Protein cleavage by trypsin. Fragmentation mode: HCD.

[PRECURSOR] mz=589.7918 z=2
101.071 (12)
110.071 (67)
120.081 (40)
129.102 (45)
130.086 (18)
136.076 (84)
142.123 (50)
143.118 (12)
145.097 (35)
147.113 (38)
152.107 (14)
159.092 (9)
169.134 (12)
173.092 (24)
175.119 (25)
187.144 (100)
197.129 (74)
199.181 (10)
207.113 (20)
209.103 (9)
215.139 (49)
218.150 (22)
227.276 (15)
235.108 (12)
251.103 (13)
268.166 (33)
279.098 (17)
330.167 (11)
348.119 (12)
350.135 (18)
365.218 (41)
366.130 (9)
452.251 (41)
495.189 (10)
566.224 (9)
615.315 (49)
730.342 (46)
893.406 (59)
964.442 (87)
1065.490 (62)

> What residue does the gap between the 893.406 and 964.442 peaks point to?
The gap is 71.036, which matches alanine (A), residue mass 71.037.

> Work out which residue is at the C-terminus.
K = lysine.

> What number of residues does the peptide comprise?
Residues: 10.

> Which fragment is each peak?
147.11 is y1, 218.15 is y2, 365.22 is y3, 452.25 is y4, 615.32 is y5, 730.34 is y6, 893.41 is y7, 964.44 is y8, 1065.49 is y9, 215.14 is b2, 129.10 is y1-18, 130.09 is y1-17, 197.13 is b2-18, 268.17 is b3-18, 187.14 is a2, 145.10 is int. TA-28, 173.09 is int. TA, 207.11 is int. AY-28, 235.11 is int. AY, 251.10 is int. YS, 279.10 is int. YD, 348.12 is int. DYS-18, 350.14 is int. AYD, 366.13 is int. DYS, 120.08 is Imm-F, 136.08 is Imm-Y

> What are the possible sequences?
ITAYDYSFAK
Match probability: 99%
Close rivals: n/a

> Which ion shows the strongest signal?
That's a2 at m/z 187.144, in other words the first 2 residues (IT), charge 1+, minus CO.

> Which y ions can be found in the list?
y1, y2, y3, y4, y5, y6, y7, y8 and y9.

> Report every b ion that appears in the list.
b2.

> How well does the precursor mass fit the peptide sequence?
Calculated m/z 589.7900 implies an error of +3.0 ppm.